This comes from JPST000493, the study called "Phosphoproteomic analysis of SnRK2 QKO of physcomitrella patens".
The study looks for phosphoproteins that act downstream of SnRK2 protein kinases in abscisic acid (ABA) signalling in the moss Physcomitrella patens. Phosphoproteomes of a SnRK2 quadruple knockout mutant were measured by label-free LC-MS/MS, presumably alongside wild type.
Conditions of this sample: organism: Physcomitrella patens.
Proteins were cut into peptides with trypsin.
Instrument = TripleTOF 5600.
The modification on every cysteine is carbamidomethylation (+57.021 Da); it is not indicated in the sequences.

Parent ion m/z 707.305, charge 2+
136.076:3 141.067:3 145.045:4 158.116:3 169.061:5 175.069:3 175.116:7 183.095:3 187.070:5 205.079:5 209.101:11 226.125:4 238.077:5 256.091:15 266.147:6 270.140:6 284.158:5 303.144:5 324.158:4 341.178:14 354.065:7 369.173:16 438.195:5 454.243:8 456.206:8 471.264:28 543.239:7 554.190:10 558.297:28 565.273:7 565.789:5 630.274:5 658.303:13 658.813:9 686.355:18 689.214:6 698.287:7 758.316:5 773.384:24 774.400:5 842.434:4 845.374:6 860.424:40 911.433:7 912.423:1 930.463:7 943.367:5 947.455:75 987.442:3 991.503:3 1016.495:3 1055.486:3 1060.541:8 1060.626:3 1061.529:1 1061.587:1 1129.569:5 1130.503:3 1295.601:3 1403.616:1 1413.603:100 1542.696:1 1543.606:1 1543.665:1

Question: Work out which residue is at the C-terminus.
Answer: R (arginine).

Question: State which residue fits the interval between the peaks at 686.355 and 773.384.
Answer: Taking the difference yields 87.029, in agreement with serine (S), residue mass 87.032.

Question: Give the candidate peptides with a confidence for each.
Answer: GES(+79.97)LSSSQSPQAR (prob. 99%)

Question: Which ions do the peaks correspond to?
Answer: 1413.603 [prec] | 947.455 [y(9)] | 860.424 [y(8)] | 558.297 [y(5)] | 471.264 [y(4)] | 773.384 [y(7)] | 686.355 [y(6)] | 369.173 [b(4)-H3PO4] | 256.091 [b(3)-H3PO4] | 658.303 [prec-H3PO4²⁺] | 554.190 [b(5)] | 454.243 [y(4)-NH3] | 456.206 [b(5)-H3PO4] | 1060.541 [y(10)] | 354.065 [b(3)] | 543.239 [b(6)-H3PO4] | 565.273 [y(11)-H3PO4²⁺] | 698.287 [prec-H2O²⁺] | 175.116 [y(1)] | 845.374 [b(9)-H3PO4] | 630.274 [b(7)-H3PO4] | 169.061 [b(2)-H2O] | 1129.569 [y(11)-H3PO4] | 187.070 [b(2)] | 175.069 [internal SS]

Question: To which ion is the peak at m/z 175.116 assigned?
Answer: The identity of the m/z 175.116 peak is y(1): the last residue (R), charge 1+.

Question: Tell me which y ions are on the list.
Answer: y1, y4, y5, y6, y7, y8, y9 and y10.